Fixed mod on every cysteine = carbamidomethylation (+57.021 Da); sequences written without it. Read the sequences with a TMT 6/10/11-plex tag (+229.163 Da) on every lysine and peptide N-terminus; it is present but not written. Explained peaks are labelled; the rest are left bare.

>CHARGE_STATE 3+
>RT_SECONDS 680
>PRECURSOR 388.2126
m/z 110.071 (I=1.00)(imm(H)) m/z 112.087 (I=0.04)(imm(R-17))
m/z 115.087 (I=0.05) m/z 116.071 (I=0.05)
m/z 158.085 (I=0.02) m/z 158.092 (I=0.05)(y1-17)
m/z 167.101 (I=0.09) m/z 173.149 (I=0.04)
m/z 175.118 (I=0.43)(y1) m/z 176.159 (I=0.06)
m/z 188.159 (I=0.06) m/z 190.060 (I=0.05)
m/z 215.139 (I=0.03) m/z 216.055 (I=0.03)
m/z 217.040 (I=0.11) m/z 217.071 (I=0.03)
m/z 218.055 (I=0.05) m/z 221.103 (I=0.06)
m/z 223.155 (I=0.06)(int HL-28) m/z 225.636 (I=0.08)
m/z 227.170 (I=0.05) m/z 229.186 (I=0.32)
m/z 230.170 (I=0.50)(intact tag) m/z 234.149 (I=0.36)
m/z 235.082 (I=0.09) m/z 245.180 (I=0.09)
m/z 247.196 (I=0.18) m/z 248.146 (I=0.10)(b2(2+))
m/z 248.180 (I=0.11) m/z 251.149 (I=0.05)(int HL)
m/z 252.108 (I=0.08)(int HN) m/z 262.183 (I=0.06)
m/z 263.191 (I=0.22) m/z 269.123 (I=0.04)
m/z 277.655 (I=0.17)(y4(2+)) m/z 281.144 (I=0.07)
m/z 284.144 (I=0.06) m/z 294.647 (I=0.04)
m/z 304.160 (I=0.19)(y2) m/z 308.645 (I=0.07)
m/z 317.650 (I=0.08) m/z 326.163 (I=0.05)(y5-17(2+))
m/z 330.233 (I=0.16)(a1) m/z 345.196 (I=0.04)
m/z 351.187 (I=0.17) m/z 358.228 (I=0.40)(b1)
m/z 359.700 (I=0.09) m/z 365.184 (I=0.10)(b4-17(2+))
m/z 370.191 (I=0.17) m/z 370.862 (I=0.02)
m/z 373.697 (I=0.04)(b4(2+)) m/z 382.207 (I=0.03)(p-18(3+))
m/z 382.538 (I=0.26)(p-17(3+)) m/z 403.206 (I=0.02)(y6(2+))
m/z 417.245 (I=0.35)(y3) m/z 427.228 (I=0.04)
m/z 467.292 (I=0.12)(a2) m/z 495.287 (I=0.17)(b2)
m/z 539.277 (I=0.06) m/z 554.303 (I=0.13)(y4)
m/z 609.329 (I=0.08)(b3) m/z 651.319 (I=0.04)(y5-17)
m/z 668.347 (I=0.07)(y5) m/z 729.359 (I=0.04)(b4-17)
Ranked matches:
  QHNHLER (firm)
Modifications: only the fixed ones | Formula: C46[13C]4H80N17[15N]O14 | Calculated mass: 1161.6206 Da | Precursor error: -4.0 ppm | Matched intensity: 60% | Cleavages seen: 6 of 6 | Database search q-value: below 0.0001 | Precursor neutral mass: 1161.616 Da | Residues the ladder does not order: none

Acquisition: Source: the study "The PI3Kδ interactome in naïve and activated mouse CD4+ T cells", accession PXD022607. The material is from Mus musculus. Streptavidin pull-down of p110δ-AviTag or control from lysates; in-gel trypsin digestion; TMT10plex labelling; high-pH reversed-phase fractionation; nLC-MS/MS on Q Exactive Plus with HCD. Experimental condition: material: CD4+ T cell blasts; extract: streptavidin affinity purification; mixed: p110δ-AviTag vs control pull-down, unstimulated vs TCR-stimulated. Proteins were proteolysed with trypsin. The fragmentation method was HCD, and the measurements were made on Q Exactive Plus.